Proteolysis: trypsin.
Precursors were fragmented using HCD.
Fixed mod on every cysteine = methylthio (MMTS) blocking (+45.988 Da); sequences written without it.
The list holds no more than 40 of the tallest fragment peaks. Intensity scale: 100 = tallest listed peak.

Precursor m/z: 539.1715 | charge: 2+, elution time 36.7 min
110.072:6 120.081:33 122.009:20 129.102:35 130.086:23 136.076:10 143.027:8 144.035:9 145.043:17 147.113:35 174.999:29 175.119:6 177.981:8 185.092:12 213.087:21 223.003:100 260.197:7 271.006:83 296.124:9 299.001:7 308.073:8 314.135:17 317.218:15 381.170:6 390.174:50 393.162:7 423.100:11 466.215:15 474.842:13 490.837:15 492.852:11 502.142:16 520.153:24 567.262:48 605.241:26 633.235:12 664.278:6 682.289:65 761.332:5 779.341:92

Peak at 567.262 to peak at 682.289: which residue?
Gap 115.027: aspartate (D), residue mass 115.027.

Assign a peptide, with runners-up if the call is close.
CCPDTCGIK
Match probability: 99%

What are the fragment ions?
mz,ion
122.01,a1
129.10,y1-H2O
130.09,y1-NH3
147.11,y1
185.09,int. PD-CO
213.09,int. PD
260.20,y2
271.01,a2
296.12,int. PDT-H2O
299.00,b2
308.07,int. TCG
314.14,int. PDT
317.22,y3
381.17,y7-H2O++
390.17,y7++
423.10,int. DTCG
466.22,y4
520.15,int. PDTCG
567.26,y5
633.24,int. PDTCGI
664.28,y6-H2O
682.29,y6
761.33,y7-H2O
779.34,y7

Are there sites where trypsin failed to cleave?
No, none.

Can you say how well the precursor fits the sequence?
Taking 539.1719 as the calculated m/z, the error equals -0.7 ppm.

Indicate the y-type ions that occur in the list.
y1, y2, y3, y4, y5, y6 and y7.